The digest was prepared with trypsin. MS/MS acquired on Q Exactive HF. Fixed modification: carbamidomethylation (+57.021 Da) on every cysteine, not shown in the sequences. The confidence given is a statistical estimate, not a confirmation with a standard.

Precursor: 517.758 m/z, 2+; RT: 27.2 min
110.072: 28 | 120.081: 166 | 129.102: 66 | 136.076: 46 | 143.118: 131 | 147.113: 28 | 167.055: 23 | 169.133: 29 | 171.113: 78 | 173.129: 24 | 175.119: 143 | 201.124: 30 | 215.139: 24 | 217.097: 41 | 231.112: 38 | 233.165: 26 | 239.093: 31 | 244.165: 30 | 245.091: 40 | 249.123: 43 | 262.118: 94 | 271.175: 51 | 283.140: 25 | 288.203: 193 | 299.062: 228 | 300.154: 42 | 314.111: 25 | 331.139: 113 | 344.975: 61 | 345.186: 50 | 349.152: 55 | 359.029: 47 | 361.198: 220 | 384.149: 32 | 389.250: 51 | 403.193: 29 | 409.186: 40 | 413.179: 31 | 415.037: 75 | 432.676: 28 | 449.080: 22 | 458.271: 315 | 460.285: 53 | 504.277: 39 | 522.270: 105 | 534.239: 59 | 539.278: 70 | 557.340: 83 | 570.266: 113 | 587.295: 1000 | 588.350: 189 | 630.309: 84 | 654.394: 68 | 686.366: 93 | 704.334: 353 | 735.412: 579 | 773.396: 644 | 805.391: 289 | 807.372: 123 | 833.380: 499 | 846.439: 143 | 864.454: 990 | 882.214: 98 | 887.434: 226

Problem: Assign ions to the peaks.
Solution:
* 120.081 = immonium F
* 175.119 = y1
* 245.091 = b2-NH3
* 262.118 = b2
* 331.139 = b3-H2O
* 349.152 = b3
* 361.198 = y2
* 570.266 = y4-NH3
* 587.295 = y4
* 686.366 = y5
* 773.396 = y6
* 887.434 = y7

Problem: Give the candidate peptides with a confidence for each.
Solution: FNSVPEWR, probability 99%
Probable co-eluting peptide: AVEFAGATLR/2 at m/z 517.79, with b2 171.113, y2 288.203, b3 300.154, y3 389.250, y4 460.285, y6 588.350, y7 735.412, y8 864.454